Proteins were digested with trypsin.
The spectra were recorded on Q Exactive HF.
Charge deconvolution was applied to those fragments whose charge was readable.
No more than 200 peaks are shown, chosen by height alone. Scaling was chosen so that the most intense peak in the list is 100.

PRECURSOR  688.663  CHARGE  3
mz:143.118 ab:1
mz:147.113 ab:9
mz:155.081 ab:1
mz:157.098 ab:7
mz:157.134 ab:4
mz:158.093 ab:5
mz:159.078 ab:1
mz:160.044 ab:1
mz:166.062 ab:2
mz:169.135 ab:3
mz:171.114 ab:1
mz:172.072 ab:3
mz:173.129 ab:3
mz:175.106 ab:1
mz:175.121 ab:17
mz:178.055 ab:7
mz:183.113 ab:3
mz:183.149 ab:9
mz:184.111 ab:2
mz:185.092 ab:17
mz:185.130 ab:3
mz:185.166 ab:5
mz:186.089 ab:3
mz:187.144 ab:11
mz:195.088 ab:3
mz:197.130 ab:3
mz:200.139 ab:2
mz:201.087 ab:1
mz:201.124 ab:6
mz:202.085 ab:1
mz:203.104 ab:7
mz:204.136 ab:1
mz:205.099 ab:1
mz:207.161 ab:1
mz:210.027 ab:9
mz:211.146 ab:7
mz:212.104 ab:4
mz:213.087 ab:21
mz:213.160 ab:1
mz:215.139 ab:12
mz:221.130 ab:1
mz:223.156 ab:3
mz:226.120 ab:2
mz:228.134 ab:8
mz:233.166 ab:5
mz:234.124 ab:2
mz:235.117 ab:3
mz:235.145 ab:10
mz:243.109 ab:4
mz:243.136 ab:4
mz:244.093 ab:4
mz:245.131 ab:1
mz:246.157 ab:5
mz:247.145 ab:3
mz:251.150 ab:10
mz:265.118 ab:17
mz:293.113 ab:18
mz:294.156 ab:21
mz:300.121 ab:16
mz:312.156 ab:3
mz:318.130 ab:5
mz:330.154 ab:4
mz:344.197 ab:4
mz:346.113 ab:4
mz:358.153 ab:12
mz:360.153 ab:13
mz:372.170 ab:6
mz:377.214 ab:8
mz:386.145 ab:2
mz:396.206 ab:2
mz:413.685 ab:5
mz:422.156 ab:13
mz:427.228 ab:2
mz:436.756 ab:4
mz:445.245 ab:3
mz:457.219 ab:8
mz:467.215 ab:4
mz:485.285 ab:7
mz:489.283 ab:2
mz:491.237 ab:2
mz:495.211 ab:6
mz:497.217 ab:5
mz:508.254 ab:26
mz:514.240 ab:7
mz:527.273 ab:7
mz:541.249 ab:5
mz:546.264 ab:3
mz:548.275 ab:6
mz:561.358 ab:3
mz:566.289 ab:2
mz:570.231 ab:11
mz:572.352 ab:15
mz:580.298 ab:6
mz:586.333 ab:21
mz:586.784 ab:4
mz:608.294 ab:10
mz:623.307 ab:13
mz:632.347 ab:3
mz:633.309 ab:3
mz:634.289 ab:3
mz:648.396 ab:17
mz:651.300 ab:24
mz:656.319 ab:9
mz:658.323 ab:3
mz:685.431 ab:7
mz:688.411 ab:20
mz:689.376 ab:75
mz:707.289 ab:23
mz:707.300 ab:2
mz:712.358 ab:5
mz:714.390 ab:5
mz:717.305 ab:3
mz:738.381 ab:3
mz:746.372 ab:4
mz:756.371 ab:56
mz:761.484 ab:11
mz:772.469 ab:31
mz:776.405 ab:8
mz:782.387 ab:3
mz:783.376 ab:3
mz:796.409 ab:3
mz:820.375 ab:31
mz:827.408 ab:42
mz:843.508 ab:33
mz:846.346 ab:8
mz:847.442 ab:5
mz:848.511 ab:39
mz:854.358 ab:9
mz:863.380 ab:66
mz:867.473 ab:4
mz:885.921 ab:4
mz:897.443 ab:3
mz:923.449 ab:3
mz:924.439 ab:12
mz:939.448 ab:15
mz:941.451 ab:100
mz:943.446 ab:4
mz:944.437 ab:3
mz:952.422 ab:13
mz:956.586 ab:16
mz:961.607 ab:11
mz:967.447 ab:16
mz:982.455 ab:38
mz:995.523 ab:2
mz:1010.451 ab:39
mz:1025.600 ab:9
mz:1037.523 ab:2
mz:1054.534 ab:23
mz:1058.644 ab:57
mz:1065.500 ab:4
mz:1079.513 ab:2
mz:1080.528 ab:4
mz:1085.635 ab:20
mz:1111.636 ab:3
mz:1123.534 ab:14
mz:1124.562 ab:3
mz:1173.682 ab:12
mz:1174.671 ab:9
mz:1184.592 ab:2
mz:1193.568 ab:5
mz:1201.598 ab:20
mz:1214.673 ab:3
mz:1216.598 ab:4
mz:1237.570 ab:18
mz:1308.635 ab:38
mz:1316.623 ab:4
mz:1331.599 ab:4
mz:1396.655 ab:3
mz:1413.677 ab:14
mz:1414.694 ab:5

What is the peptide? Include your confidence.
(+43.01)-LHYGHPDFINATFMTTR (0.90)

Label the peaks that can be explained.
y1 175.121, y3 377.214, y4 508.254, y6 756.371, y7 827.408, y8 941.451, y9 1054.534, y10 1201.598, y11 1316.623, y12 1413.677, y15^2 885.921, b1 157.098, b2 294.156, b3 457.219, b4 514.240, b5 651.300, b7 863.380, b8 1010.451, b9 1123.534, b10 1237.570, y1-17 158.093, y8-18 923.449, y12-17 1396.655, a5 623.307, a8 982.455, int. HYG 358.153, int. PDF 360.153, int. HYGH 495.211, int. HPDF 497.217, int. PDFINA 658.323

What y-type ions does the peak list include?
y1, y3, y4, y6, y7, y8, y9, y10, y11, y12 and y15.

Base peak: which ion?
Assignment for m/z 941.451: y8, i.e. the last 8 residues (NATFMTTR), charge 1+.

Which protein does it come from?
1,3-beta-glucan synthase component FKS1 (FKS1, P38631, Saccharomyces cerevisiae), residues 1191 to 1207; it is shared, with other genes numbering 1.

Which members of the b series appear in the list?
b1, b2, b3, b4, b5, b7, b8, b9 and b10.